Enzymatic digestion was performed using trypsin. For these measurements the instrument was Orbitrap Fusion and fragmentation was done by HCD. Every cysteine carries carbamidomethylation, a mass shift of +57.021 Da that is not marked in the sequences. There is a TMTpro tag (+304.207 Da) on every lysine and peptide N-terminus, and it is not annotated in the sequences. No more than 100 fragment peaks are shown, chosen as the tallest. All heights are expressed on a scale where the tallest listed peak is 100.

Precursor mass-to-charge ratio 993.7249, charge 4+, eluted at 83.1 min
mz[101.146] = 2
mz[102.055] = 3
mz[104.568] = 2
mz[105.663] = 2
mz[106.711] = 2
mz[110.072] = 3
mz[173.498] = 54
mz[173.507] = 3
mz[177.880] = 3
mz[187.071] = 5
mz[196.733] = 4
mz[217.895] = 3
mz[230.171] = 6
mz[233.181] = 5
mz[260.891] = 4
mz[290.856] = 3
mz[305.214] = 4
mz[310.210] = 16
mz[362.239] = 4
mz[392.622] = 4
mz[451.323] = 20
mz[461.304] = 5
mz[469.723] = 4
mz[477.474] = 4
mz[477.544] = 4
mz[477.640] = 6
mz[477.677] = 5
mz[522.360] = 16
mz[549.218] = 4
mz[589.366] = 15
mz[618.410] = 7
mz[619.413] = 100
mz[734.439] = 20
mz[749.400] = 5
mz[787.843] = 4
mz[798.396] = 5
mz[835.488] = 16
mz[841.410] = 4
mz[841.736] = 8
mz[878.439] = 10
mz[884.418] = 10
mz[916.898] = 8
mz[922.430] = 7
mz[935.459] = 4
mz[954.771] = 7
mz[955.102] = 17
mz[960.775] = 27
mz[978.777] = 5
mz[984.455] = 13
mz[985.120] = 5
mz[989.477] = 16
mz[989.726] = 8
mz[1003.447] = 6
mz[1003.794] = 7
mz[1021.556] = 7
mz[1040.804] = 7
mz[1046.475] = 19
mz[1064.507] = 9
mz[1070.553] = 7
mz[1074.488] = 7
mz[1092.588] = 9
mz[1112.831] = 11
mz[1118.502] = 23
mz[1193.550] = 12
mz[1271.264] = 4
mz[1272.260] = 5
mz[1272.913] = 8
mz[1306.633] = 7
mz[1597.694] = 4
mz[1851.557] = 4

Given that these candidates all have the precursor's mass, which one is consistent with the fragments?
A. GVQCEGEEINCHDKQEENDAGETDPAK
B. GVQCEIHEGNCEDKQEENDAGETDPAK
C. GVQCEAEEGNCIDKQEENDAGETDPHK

The answer is GVQCEGEEINCHDKQEENDAGETDPAK, option A. Compare the matched b and y ions: 27 for A, 24 for B and 7 for C.

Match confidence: secure, 99%
Matched peaks: 619.413 -> y3, 960.775 -> b19+++, 1118.502 -> b24+++, 734.439 -> y4, 451.323 -> y1, 1046.475 -> b22+++, 989.477 -> precursor-NH3++++, 835.488 -> y5, 522.360 -> y2, 310.210 -> y3++, 589.366 -> b3, 984.455 -> b20+++, 1193.550 -> b8, 878.439 -> b5, 884.418 -> b17+++, 1092.588 -> y8, 1064.507 -> b7, 841.736 -> b16+++ iso1, 916.898 -> b13++, 989.726 -> precursor-NH3++++ iso1, 1021.556 -> y7, 1070.553 -> y14++, 922.430 -> b18+++, 1306.633 -> b9, 461.304 -> b2, 187.071 -> internal-EG, 798.396 -> b15+++, 749.400 -> b4, 841.410 -> b16+++, 362.239 -> b1, 305.214 -> tag ion, 935.459 -> b6, 102.055 -> imm E, 110.072 -> imm H